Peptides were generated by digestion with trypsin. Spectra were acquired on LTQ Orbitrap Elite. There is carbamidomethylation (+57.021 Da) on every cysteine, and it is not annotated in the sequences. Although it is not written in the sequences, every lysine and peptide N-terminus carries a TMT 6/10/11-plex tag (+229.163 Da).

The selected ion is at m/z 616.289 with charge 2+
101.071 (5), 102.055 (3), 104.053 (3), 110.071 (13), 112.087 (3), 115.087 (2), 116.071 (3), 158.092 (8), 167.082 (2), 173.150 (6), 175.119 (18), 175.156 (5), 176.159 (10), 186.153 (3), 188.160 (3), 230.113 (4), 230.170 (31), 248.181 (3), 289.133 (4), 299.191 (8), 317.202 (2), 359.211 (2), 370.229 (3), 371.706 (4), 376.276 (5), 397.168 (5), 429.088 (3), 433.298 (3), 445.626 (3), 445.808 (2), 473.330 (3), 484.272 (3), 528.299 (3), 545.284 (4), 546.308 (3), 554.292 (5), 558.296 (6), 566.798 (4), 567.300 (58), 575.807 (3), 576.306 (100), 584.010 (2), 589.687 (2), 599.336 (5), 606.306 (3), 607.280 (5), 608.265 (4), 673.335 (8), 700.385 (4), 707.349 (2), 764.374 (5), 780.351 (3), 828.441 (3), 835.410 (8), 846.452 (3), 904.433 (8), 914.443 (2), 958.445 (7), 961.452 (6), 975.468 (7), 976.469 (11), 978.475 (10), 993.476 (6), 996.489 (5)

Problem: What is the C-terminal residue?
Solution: Arginine (R).

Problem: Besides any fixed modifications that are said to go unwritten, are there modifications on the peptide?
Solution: Yes. To be listed: phosphorylation on S1.

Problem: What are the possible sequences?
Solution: S[Phospho]AGTATQMR - 99%

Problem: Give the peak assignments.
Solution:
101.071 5 imm(Q)
102.055 3 unknown
104.053 3 imm(M)
110.071 13 unknown
112.087 3 imm(R-NH3)
115.087 2 unknown
116.071 3 unknown
158.092 8 y1-NH3
167.082 2 unknown
173.150 6 unknown
175.119 18 y1
175.156 5 unknown
176.159 10 unknown
186.153 3 unknown
188.160 3 unknown
230.113 4 int(AGT)
230.170 31 tag ion
248.181 3 unknown
289.133 4 y2-NH3
299.191 8 unknown
317.202 2 unknown
359.211 2 unknown
370.229 3 b2-H3PO4
371.706 4 unknown
376.276 5 unknown
397.168 5 b1
429.088 3 unknown
433.298 3 unknown
445.626 3 unknown
445.808 2 unknown
473.330 3 unknown
484.272 3 unknown
528.299 3 b4-H3PO4
545.284 4 unknown
546.308 3 unknown
554.292 5 unknown
558.296 6 unknown
566.798 4 unknown
567.300 58 precursor-H3PO4^2
575.807 3 unknown
576.306 100 unknown
584.010 2 unknown
589.687 2 unknown
599.336 5 b5-H3PO4
606.306 3 y5
607.280 5 precursor-H2O^2
608.265 4 b4-H2O
673.335 8 unknown
700.385 4 b6-H3PO4
707.349 2 y6
764.374 5 y7
780.351 3 b6-H2O
828.441 3 b7-H3PO4
835.410 8 y8
846.452 3 unknown
904.433 8 unknown
914.443 2 unknown
958.445 7 unknown
961.452 6 unknown
975.468 7 unknown
976.469 11 unknown
978.475 10 unknown
993.476 6 unknown
996.489 5 unknown

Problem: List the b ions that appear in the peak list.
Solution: b1.

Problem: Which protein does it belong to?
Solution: Bcl2-associated agonist of cell death (Bad, O35147), residues 171 to 179.

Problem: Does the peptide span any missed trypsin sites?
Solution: Count: 0.

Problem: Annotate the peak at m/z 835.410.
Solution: The peak at m/z 835.410 is the ion y8, which here means the last 8 residues (AGTATQMR), charge 1+.